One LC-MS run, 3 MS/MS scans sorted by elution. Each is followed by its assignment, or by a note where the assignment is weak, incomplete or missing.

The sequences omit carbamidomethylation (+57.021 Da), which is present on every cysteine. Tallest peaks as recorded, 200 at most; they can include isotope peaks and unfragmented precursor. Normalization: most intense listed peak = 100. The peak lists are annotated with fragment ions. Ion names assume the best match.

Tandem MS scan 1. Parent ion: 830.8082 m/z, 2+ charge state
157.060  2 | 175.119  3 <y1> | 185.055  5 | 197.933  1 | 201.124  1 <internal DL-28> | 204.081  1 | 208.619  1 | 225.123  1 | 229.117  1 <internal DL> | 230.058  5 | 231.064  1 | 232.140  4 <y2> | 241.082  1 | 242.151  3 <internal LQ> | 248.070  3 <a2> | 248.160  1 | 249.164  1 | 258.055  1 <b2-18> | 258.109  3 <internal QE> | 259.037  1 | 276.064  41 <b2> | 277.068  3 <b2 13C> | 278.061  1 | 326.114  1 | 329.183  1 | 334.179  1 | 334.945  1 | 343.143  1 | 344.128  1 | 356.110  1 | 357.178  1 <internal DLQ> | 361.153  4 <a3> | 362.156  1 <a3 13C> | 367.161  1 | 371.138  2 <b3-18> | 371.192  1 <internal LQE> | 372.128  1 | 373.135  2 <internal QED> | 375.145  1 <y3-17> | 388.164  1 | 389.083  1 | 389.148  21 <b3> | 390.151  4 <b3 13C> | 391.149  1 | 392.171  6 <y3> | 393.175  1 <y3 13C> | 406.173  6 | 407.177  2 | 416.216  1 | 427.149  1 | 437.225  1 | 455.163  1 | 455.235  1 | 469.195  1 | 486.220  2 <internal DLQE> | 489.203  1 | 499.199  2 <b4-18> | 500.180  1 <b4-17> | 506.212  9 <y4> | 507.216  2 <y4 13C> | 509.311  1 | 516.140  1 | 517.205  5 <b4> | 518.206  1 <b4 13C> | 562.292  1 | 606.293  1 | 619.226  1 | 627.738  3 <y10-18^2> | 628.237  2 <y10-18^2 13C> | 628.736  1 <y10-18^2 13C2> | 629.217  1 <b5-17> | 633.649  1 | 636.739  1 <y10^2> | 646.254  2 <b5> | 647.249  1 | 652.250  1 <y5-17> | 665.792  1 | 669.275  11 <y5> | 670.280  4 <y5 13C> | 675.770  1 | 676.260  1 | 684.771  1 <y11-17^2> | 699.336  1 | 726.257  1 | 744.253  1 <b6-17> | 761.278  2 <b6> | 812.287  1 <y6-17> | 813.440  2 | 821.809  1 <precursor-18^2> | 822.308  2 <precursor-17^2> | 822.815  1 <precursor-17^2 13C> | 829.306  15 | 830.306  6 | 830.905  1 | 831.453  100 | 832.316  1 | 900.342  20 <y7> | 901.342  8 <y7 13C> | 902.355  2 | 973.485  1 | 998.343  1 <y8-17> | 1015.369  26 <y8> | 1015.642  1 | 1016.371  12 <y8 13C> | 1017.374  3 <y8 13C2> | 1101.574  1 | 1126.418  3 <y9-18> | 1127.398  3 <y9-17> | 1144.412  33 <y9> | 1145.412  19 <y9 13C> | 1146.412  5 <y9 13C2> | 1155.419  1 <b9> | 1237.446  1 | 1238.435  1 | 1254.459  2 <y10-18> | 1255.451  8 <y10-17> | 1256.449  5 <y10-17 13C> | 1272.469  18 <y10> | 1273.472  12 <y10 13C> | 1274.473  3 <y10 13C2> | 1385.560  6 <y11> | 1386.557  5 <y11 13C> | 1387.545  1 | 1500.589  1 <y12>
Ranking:
1. CDLQEDACYNCGR, confident, 99%
Modified residues: only the fixed ones
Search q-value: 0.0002
Protein: Cellular nucleic acid-binding protein isoform 1 (H671_21513, A0A061HTF4)
Order not fixed by the main ion series: A7-C8

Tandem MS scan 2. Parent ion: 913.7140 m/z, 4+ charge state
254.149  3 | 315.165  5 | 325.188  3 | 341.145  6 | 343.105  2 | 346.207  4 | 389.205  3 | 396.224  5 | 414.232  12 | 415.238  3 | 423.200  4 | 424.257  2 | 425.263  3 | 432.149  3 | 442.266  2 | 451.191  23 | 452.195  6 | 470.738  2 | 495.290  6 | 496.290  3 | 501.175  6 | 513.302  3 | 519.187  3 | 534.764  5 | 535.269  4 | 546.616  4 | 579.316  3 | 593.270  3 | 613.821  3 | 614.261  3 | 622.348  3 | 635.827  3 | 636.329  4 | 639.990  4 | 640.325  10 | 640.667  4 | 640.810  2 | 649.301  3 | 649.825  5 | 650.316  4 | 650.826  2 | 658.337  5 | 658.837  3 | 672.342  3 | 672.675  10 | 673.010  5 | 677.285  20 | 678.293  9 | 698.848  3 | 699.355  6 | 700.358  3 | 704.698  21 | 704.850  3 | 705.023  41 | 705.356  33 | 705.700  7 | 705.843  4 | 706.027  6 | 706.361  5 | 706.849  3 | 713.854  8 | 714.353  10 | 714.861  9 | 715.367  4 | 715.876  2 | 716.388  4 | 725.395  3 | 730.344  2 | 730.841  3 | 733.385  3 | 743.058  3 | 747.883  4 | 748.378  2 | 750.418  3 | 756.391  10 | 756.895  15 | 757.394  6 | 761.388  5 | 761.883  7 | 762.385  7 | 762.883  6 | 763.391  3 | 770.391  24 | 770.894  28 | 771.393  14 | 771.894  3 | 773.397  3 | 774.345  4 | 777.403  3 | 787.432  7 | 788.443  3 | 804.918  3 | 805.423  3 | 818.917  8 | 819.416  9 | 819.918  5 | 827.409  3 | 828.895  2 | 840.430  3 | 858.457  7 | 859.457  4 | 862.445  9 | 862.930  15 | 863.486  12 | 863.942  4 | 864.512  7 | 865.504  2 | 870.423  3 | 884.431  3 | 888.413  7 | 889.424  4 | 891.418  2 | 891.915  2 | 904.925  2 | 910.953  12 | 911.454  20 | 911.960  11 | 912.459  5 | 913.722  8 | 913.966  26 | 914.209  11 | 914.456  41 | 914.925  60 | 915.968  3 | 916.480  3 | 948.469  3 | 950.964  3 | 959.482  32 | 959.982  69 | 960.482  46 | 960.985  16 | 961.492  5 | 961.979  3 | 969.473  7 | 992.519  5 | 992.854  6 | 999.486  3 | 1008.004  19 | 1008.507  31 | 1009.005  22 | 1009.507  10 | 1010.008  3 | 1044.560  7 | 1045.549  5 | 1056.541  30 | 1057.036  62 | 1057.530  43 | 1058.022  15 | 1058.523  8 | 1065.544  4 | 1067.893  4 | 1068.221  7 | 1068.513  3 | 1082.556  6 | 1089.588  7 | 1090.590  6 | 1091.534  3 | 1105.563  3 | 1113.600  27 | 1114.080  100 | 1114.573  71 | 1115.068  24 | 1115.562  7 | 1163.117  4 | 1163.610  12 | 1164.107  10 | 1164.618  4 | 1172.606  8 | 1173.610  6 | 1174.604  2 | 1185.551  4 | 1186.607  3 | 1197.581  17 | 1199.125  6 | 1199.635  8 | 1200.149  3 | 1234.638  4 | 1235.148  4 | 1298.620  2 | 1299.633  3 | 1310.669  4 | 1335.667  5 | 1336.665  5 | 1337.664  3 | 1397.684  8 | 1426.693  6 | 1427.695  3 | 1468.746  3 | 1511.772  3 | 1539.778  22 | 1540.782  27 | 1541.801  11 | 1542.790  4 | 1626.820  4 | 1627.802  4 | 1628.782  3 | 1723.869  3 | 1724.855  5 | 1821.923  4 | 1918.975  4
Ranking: unknown

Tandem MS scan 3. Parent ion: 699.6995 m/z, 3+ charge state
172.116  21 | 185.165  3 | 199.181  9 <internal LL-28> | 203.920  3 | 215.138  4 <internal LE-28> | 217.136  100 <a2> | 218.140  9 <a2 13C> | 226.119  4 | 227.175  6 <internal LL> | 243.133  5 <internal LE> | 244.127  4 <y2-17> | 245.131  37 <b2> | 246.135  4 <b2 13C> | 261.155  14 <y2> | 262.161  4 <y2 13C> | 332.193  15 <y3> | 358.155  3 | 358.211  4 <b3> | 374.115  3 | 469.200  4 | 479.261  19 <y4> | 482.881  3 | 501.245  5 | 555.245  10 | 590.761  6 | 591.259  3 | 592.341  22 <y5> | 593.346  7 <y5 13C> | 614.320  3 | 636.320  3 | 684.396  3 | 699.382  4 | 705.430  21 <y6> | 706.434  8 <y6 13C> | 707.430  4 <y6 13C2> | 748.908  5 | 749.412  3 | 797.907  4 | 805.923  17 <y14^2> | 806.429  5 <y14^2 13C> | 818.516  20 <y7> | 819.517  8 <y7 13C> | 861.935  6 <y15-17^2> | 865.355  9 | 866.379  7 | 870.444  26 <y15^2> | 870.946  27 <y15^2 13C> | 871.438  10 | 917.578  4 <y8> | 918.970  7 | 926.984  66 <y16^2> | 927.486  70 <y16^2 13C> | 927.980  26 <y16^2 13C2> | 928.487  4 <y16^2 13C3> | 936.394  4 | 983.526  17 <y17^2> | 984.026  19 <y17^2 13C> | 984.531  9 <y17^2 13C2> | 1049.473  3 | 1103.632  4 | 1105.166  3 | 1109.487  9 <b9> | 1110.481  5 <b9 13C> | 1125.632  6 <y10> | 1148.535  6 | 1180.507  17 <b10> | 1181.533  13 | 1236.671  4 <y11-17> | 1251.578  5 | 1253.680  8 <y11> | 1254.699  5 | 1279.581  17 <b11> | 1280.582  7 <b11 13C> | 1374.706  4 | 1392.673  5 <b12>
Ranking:
1. MLLEDELQDAVLLLFANK with a sodium ion in place of a proton (+21.982 Da) (unlocalised), probable, 90%
Protein: ADP-ribosylation factor (Arf4, G3GUS2)

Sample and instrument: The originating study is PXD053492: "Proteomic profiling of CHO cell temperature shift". The sample was obtained from Cricetulus griseus. Experimental condition: strain: CHO-K1 (monoclonal antibody producing); material: cells; medium: SFM-II; treatment: 37 °C (no shift). Digestion was done with trypsin. MS2 spectra: HCD, acquired on Orbitrap Eclipse.